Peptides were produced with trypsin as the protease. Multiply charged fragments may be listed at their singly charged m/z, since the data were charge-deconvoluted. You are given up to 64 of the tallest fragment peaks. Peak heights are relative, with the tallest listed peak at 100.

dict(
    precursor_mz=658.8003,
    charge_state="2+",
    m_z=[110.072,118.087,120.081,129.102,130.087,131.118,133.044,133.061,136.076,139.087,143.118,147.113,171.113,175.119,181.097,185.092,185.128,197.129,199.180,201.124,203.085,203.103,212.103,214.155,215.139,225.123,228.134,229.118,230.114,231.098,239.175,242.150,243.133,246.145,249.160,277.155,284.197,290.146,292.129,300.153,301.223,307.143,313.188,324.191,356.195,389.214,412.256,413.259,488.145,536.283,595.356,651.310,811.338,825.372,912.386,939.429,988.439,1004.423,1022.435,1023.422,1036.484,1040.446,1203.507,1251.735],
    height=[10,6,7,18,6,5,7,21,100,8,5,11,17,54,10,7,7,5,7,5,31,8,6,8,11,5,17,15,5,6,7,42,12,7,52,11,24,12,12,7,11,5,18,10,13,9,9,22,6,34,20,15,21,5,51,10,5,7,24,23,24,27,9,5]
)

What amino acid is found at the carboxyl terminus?
R (arginine).

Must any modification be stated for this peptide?
Yes, this peptide carries carbamidomethylation on C5.

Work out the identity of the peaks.
175.12 [y1]; 290.15 [y2]; 389.21 [y3]; 536.28 [y4]; 651.31 [y5]; 811.34 [y6]; 912.39 [y7]; 1040.45 [y8]; 1203.51 [y9]; 277.16 [b2]; 1022.44 [y8-H2O]; 1023.42 [y8-NH3]; 249.16 [a2]; 212.10 [internal-QT-H2O]; 230.11 [internal-QT]; 292.13 [internal-YQ]; 120.08 [F immonium]; 133.04 [C(cam) immonium]; 136.08 [Y immonium]

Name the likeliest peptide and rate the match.
  IYQTC[Carbamidomethyl]DFVDR: almost certain

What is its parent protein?
SFRICE_041027 (SFRICE_041027, A0A2H1VUN1, Spodoptera frugiperda), residues 340 to 349; number of other genes with the same peptide: 1.

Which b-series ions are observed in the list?
b2.